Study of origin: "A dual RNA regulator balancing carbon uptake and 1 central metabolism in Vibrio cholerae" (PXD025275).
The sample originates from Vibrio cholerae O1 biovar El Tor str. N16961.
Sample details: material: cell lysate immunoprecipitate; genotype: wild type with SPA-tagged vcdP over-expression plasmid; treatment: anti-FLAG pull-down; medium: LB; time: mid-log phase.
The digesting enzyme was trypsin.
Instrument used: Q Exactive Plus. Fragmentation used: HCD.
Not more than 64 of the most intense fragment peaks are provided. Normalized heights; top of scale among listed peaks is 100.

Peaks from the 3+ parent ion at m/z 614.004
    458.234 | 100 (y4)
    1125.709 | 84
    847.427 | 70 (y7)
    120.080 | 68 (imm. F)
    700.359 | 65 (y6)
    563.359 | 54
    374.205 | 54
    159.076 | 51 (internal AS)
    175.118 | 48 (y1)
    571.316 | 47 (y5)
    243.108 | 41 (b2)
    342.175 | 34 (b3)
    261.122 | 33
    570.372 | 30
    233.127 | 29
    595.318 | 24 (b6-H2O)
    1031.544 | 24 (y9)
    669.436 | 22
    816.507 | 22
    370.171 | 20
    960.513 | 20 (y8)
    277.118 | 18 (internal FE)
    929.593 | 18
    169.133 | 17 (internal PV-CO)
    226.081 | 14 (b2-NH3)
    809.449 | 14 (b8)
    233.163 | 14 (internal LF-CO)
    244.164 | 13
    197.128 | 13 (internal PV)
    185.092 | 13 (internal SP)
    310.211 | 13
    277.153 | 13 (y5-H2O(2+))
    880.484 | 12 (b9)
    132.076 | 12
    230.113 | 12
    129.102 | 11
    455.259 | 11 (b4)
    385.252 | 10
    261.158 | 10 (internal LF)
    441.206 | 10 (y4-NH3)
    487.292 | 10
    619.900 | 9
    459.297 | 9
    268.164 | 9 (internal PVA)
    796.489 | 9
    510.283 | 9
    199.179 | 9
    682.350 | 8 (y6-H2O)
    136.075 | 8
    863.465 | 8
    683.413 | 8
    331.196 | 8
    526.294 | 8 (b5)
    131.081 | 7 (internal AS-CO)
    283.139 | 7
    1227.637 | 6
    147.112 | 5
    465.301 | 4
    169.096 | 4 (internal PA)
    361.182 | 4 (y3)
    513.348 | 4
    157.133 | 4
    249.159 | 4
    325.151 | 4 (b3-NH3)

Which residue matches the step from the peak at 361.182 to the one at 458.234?
The gap comes to 97.052. The residue that fits is proline (P), residue mass 97.053.

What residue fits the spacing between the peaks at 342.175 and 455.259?
A gap of 113.084 fits leucine or isoleucine (L/I), residue mass 113.084.

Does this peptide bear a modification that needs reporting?
No, none to report.

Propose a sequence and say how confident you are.
1. NQVIASPVALFEIPADR (confidence 99%)

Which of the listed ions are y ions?
y1, y3, y4, y5, y6, y7, y8 and y9.

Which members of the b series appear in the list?
b2, b3, b4, b5, b8 and b9.

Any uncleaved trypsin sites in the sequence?
No.